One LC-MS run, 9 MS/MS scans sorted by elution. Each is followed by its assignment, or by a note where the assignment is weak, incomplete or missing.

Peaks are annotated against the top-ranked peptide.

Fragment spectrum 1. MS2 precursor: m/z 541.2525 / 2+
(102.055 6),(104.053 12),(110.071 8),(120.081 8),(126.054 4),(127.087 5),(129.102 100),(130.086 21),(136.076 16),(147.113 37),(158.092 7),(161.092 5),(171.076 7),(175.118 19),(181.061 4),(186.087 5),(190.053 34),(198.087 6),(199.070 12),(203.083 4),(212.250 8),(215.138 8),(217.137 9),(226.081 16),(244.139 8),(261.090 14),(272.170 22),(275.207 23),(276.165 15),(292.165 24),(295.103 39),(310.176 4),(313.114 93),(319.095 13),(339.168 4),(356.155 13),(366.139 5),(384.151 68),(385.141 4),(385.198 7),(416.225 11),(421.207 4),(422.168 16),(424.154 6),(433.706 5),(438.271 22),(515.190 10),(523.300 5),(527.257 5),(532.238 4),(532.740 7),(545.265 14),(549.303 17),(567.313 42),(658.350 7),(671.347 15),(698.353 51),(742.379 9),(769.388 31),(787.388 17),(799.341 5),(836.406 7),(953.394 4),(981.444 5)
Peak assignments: 102.055 immonium E; 104.053 immonium M; 129.102 y1-H2O; 130.086 y1-NH3; 136.076 immonium Y; 147.113 y1; 158.092 int. NA-CO; 171.076 a2; 181.061 b2-H2O; 186.087 int. NA; 199.070 b2; 203.083 int. AM; 261.090 int. ME; 275.207 y2; 292.165 int. YK; 295.103 b3-H2O; 313.114 b3; 356.155 a4; 366.139 b4-H2O; 384.151 b4; 385.198 y6++; 421.207 int. EYK; 424.154 int. MEY; 433.706 y7-NH3++; 438.271 y3; 515.190 b5; 532.740 prec-NH3++; 549.303 y4-H2O; 567.313 y4; 698.353 y5; 769.388 y6
Top candidate: [Gln->pyro-Glu]-QSNAMEYKK - 0.99
Mods: cyclisation to pyroglutamate on the N-terminus | Elemental formula: C46H72N12O16S | Intensity explained: 69% | Bonds covered: 7 of 8 | Protein: Calnexin (Canx, P35564)

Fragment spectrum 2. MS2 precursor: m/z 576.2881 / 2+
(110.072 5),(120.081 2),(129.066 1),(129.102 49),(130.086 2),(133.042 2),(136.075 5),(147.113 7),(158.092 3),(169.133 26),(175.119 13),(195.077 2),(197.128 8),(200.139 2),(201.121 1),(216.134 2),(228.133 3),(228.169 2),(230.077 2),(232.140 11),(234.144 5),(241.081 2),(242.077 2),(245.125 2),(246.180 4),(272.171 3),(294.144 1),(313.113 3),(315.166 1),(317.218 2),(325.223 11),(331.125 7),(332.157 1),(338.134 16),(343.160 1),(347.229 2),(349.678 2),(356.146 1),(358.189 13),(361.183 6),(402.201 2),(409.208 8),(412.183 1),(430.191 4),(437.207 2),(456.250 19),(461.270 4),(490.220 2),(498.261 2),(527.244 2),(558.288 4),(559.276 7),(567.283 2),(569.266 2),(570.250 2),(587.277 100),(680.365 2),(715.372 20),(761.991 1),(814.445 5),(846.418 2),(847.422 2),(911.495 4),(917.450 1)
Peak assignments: 158.092 y1-NH3; 169.133 int. PV-CO; 175.119 y1; 197.128 int. PV; 228.169 int. VK; 232.140 y2; 241.081 b2; 294.144 y5++; 325.223 int. PVK; 338.134 b3; 349.678 y6-NH3++; 356.146 int. PEE; 358.189 y6++; 361.183 y3; 409.208 a4; 437.207 b4; 456.250 y8++; 490.220 y4; 567.283 prec-H2O++; 569.266 y5-H2O; 570.250 y5-NH3; 587.277 y5; 680.365 int. PVKPEE; 715.372 y6; 814.445 y7; 911.495 y8
Top candidate: [Gln->pyro-Glu]-QEPVKPEEGR - 0.99
Mods: cyclisation to pyroglutamate on the N-terminus | Elemental formula: C49H78N14O18 | Intensity explained: 65% | Bonds covered: 8 of 9 | Protein: Transforming protein RhoA (Rhoa, Q9QUI0)

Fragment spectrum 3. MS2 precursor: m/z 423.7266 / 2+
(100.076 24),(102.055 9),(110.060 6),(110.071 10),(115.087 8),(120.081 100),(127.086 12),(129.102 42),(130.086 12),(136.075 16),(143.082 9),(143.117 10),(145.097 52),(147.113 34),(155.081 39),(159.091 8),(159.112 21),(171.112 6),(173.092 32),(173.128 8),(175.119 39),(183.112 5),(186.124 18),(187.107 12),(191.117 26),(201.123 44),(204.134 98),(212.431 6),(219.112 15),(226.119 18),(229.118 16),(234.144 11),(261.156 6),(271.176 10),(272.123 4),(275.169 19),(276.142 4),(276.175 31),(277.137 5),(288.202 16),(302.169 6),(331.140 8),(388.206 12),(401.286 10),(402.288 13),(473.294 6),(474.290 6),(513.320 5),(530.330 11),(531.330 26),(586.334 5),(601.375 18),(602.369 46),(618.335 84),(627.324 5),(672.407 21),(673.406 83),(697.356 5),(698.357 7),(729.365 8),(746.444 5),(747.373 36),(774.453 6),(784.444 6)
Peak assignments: 102.055 immonium E; 159.091 immonium W; 175.119 y1; 201.123 a2; 229.118 b2; 271.176 y2-NH3; 288.202 y2; 331.140 int. SGW; 618.335 y5; 729.365 y6-H2O; 747.373 y6
Top candidate: VESGWIR - 0.98
Mods: none | Elemental formula: C38H59N11O11 | Intensity explained: 21% | Bonds covered: 4 of 6 | Protein: Leucine-rich repeat neuronal protein 4 (Lrrn4, P59383)

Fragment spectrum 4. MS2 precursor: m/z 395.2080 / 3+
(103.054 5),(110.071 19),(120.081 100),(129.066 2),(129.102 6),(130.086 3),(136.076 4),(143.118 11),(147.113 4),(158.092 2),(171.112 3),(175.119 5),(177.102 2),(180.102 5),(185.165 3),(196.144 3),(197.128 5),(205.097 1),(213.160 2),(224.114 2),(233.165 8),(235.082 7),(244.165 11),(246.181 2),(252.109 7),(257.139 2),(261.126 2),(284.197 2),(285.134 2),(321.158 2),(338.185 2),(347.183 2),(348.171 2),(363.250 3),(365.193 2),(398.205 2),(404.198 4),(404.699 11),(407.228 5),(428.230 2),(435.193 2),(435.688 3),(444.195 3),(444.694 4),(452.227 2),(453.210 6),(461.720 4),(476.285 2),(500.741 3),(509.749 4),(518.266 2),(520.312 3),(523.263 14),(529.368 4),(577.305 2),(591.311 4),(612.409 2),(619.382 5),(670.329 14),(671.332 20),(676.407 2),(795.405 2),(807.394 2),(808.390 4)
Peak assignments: 120.081 immonium F; 129.102 y1-H2O; 130.086 y1-NH3; 147.113 y1; 398.205 y7++; 428.230 b4-H2O; 476.285 y4; 591.311 y5; 795.405 y7
Top candidate: QIFGFDSNKK - 0.90
Mods: none | Elemental formula: C54H82N14O16 | Intensity explained: 33% | Bonds covered: 4 of 9 | Protein: Dysferlin (Dysf, Q9ESD7)
Apparently also in the isolation window: FLNHFANYR/3 at m/z 394.53, with 175.119 y1; 338.185 y2; 452.227 y3; 523.263 y4; 670.329 y5; 807.394 y6

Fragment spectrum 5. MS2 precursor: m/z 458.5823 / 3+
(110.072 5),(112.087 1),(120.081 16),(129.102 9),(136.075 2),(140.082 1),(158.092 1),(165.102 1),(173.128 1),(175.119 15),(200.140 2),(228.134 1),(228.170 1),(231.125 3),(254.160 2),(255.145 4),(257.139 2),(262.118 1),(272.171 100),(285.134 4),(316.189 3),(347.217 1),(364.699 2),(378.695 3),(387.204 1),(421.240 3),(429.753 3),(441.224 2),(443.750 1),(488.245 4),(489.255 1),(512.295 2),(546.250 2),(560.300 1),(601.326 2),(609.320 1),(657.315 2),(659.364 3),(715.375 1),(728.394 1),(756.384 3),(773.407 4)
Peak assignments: 110.072 immonium H; 112.087 immonium R-NH3; 120.081 immonium F; 158.092 y1-NH3; 175.119 y1; 200.140 int. NI-CO; 228.134 int. NI; 228.170 b2; 254.160 y2-H2O; 255.145 y2-NH3; 257.139 int. HF-CO; 262.118 int. FN; 272.171 y2; 285.134 int. HF; 347.217 b3-H2O; 378.695 b6-NH3++; 443.750 b7++; 488.245 y4; 512.295 b4; 560.300 int. KHFF; 601.326 y5; 659.364 b5; 715.375 y6; 756.384 b6-NH3; 773.407 b6
Top candidate: VKHFFNITDPR - 0.99
Mods: none | Elemental formula: C64H96N18O16 | Intensity explained: 82% | Bonds covered: 7 of 10 | Protein: Sideroflexin-2 (Sfxn2, Q925N2)

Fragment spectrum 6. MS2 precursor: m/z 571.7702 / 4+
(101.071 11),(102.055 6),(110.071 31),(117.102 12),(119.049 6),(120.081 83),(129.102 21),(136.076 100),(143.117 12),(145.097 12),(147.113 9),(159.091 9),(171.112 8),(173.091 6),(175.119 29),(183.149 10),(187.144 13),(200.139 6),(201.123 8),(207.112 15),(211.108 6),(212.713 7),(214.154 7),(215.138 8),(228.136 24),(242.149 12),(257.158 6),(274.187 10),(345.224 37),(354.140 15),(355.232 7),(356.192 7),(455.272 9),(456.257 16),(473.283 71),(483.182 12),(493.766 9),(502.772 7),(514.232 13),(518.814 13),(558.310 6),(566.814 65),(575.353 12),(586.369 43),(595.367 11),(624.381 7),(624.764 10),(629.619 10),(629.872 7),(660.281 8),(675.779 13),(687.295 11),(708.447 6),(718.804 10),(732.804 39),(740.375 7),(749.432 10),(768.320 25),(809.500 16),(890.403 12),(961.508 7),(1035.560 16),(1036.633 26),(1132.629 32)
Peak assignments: 101.071 immonium Q; 102.055 immonium E; 110.071 immonium H; 120.081 immonium F; 136.076 immonium Y; 143.117 int. AV-CO; 171.112 int. AV; 175.119 y1; 214.154 int. LQ-CO; 242.149 int. LQ; 257.158 y2-NH3; 274.187 y2; 345.224 y3; 354.140 b3; 455.272 y4-H2O; 456.257 y4-NH3; 473.283 y4; 483.182 b4; 514.232 b8++; 586.369 y5; 675.779 b10++; 732.804 b11++; 749.432 y6; 768.320 b12++; 890.403 b7
Top candidate: SEHEFLFHYC[Carbamidomethyl]NAYLQAVR - 0.99
Mods: carbamidomethylation on C10 | Elemental formula: C104H146N28O29S | Intensity explained: 57% | Bonds covered: 12 of 17

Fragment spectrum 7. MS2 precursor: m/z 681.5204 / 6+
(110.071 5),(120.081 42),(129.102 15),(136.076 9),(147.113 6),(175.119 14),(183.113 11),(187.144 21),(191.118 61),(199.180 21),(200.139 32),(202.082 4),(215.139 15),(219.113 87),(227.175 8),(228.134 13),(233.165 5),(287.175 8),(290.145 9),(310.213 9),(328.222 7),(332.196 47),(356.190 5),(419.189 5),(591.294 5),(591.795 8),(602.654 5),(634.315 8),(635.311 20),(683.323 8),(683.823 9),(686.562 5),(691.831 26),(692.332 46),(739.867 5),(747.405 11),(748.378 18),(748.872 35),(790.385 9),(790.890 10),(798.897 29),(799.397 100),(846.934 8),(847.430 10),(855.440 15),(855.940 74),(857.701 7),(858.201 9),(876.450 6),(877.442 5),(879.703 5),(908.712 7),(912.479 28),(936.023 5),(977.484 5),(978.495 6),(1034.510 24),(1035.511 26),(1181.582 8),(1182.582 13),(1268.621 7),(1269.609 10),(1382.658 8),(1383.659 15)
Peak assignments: 110.071 immonium H; 120.081 immonium F; 129.102 y1-H2O; 136.076 immonium Y; 147.113 y1; 200.139 a2; 228.134 b2; 356.190 b3; 936.023 y16++
Top candidate: NIQVDSPYDISRAPDELHYTYLDTFGRPVIVAYKK - 0.60
Apparently also in the isolation window: AFIITINSFGTELSKEDR/3 at m/z 681.03, with 175.119 y1; 219.113 b2; 290.145 y2; 332.196 b3; 419.189 y3; 634.315 y5; 747.405 y6; 977.484 y8; 1034.510 y9; 1181.582 y10; 1382.658 y12

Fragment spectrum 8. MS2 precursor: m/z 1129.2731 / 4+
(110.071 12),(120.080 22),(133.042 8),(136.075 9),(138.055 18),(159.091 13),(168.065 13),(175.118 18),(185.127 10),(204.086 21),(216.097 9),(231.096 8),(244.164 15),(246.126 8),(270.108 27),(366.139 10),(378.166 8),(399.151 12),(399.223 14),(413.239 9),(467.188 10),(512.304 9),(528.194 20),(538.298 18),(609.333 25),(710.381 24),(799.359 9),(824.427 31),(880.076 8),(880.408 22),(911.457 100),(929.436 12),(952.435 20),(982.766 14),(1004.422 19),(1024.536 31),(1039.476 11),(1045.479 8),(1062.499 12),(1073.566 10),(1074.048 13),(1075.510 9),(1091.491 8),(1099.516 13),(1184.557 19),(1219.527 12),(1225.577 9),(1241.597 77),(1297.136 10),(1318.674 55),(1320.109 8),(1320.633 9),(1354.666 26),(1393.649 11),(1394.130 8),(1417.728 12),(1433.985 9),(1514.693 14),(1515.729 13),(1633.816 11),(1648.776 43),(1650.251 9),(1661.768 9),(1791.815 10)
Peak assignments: 110.071 immonium H; 120.080 immonium F; 133.042 immonium C(cam); 136.075 immonium Y; 175.118 y1; 185.127 int. AI; 216.097 b3; 231.096 int. ET; 270.108 int. PGD; 378.166 int. TEF; 399.151 int. PGDE; 467.188 b6-H2O; 528.194 int. PGDEE; 538.298 y4; 609.333 y5; 710.381 y6; 824.427 y7; 911.457 y8; 1024.536 y9; 1062.499 y18-H2O++; 1184.557 y10; 1219.527 b12; 1241.597 y11; 1354.666 y12; 1514.693 y13; 1661.768 y14
Top candidate: AGSPGDEETEFVPSEIFMHQAIHTIEFC[Carbamidomethyl]LGC[Carbamidomethyl]ISNTASYLR - 0.90
Mods: carbamidomethylation on C28 and carbamidomethylation on C31 | Elemental formula: C197H297N51O65S3 | Intensity explained: 52% | Bonds covered: 14 of 39 | Protein: V-type proton ATPase subunit a (Tcirg1, Q91W06)

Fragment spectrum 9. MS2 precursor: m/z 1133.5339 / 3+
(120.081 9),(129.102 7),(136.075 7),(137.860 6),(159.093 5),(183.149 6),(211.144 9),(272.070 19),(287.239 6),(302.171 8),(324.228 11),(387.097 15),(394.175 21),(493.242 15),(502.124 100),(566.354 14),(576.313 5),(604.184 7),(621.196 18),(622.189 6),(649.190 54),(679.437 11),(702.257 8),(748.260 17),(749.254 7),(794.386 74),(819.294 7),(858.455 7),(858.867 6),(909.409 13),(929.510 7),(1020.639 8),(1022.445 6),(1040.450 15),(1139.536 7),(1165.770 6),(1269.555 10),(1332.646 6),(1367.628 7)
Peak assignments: 120.081 immonium F; 129.102 y1-H2O; 136.075 immonium Y; 183.149 int. PL-CO; 211.144 int. PL; 272.070 b2; 324.228 int. PLL; 387.097 b3; 394.175 y3; 493.242 y4; 502.124 b4; 566.354 int. PLLLE; 621.196 a5; 649.190 b5; 679.437 int. PLLLEI; 748.260 b6; 794.386 y7; 819.294 b7; 909.409 y8; 1022.445 y9-H2O; 1040.450 y9; 1367.628 y12
Top candidate: [Gln->pyro-Glu]-QC[Carbamidomethyl]DDFVAEYEPLLLEILVEVMDPGFVC[Carbamidomethyl]SK - 0.90
Mods: cyclisation to pyroglutamate on the N-terminus, carbamidomethylation on C2 and carbamidomethylation on C27 | Elemental formula: C153H232N32O49S3 | Intensity explained: 80% | Bonds covered: 12 of 28 | Protein: Prosaposin (Psap, Q61207)

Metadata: Sample origin: Mus musculus. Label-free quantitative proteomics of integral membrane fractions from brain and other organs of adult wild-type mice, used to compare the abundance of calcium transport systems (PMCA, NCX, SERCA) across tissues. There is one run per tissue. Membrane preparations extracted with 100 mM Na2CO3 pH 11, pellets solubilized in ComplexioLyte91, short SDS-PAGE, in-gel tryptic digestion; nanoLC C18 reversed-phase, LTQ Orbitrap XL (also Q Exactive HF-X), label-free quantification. Recorded for this sample: genotype: wild type; material: spleen; extract: integral membrane fraction (carbonate-extracted); time: adult. Digest: trypsin.